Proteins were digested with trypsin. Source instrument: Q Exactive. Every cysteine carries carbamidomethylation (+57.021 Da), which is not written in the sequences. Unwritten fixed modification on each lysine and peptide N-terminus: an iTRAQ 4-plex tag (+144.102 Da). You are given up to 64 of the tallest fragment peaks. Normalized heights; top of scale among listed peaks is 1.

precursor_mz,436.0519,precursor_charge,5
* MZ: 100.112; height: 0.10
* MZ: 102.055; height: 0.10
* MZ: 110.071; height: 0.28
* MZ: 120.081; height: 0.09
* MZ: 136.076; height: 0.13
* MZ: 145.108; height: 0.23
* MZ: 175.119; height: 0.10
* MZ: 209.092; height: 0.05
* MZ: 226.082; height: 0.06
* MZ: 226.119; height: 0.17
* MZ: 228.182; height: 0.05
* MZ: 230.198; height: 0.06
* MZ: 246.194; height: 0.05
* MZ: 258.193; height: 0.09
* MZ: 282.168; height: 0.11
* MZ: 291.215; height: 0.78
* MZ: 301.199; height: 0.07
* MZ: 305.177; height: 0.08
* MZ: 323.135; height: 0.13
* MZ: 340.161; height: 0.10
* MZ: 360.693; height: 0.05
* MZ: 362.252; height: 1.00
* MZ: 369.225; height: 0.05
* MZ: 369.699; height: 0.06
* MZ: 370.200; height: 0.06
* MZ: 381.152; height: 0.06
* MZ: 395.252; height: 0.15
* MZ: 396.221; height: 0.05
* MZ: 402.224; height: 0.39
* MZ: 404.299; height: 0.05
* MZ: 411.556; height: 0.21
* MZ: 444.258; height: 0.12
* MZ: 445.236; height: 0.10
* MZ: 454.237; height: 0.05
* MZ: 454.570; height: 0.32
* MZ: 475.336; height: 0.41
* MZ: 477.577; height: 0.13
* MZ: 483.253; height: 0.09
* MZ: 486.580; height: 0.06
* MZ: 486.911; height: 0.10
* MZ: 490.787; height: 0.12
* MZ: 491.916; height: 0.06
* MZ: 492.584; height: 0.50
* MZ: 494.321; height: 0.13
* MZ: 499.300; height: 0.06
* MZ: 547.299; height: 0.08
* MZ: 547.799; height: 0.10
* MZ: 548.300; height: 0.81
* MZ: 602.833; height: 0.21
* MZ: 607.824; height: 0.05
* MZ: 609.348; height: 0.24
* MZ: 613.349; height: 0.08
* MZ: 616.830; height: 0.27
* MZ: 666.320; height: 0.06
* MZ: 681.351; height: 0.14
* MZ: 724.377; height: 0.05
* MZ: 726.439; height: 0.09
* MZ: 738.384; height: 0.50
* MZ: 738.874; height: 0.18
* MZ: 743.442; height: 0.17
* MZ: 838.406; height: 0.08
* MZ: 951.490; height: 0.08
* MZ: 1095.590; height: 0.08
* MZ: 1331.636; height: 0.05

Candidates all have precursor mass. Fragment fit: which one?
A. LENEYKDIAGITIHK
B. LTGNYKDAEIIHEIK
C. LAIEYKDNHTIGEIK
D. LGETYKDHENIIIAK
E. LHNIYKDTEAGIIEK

D

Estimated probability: 99%
Peak labels:
362.252 → y2
548.300 → b7²⁺
291.215 → y1
492.584 → b10³⁺
475.336 → y3
454.570 → b9³⁺
110.071 → imm H
616.830 → b8²⁺
145.108 → intact tag
411.556 → b8³⁺
681.351 → b9²⁺
136.076 → imm Y
490.787 → b6²⁺
444.258 → b3
102.055 → imm E
258.193 → b1
1095.590 → b7
230.198 → a1
381.152 → internal HEN
607.824 → b8-H2O²⁺